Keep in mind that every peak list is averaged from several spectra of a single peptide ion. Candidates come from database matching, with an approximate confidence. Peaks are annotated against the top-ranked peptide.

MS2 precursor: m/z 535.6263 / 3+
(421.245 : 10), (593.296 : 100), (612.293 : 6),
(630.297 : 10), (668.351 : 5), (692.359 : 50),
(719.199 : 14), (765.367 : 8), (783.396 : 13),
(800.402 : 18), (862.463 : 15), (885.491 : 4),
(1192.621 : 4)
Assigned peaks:
- y3, 421.245
- y5, 593.296
- y6, 692.359
- y8, 862.463
- b6, 630.297
- b8, 800.402
- b6-H2O, 612.293
Match: LNSVTDLGLVGDVFR, high
Modifications: none
Bonds covered: 6 of 14

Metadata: Origin (species): Zea mays. Fragmented using CID.